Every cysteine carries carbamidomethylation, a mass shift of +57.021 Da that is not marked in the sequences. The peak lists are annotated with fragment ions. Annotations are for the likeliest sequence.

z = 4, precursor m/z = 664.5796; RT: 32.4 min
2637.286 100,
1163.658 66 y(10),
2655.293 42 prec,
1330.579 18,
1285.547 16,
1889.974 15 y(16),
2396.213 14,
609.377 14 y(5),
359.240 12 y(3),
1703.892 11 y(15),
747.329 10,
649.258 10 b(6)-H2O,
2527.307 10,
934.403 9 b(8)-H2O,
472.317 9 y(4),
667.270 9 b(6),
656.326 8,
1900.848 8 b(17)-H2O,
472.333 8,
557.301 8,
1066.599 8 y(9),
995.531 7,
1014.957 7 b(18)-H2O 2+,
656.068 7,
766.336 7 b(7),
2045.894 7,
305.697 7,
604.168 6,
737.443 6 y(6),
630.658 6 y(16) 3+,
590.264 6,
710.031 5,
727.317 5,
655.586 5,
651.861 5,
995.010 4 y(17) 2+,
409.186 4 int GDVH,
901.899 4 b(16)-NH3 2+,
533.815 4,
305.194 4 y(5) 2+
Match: EEGDVHVWSSTQHPTEVQHLIAR - highly likely
Modified residues: none | Elemental formula: C115H175N35O38 | Monoisotopic mass: 2654.2837 Da | Precursor mass error: +2.1 ppm | Share of listed intensity explained: 50% | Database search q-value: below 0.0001 | Protein's organism: Caulobacter vibrioides | Neutral mass: 2654.289 Da | Order not shown by the fragments: E1-H6, S9-H13, T15-V17, I21-R23

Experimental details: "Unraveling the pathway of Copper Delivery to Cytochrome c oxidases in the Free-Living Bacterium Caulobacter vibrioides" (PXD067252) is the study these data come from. Organism of origin: Caulobacter vibrioides NA1000. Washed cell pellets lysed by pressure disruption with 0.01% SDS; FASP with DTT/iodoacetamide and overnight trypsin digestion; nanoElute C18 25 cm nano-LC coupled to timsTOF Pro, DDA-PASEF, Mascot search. Conditions of this sample: strain: NA1000; material: whole cells. Enzymatic digestion was performed using trypsin. The data come from timsTOF Pro.